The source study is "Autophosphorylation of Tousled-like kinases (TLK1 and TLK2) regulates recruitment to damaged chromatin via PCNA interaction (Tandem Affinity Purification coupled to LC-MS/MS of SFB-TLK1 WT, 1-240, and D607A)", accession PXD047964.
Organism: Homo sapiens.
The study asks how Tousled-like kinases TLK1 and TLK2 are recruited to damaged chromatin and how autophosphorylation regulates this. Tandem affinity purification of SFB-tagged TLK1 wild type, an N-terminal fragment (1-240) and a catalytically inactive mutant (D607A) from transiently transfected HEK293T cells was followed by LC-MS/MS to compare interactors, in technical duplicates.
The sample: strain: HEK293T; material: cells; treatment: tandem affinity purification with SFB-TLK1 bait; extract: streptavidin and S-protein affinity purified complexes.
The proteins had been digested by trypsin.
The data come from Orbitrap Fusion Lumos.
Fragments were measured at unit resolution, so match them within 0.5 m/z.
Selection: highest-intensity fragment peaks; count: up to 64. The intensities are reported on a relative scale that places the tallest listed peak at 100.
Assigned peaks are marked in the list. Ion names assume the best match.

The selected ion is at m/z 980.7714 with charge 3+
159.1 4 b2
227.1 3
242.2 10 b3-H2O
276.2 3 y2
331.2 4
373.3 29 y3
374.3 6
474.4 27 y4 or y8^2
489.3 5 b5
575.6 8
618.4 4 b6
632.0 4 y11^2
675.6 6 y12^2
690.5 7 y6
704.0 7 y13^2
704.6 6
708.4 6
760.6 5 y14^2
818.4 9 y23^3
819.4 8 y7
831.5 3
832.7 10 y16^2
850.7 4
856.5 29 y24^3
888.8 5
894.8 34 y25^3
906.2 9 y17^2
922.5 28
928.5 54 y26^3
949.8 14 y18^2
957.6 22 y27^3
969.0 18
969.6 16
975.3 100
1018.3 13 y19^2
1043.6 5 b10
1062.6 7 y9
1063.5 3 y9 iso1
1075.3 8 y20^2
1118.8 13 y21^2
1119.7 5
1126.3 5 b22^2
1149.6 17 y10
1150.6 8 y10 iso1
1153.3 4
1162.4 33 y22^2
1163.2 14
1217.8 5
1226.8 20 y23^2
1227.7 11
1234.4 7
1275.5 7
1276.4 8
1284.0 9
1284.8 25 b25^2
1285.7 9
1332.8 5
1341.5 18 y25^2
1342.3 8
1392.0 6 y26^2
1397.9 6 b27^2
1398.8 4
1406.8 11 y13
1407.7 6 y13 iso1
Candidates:
1. ASTNN(+0.98)ESSNHSFGSLGSLSDKESETPEK (75%)
2. ASTNNESSN(+0.98)HSFGSLGSLSDKESETPEK (15%)
Taxon: Homo sapiens; Measured neutral mass: 2939.292 Da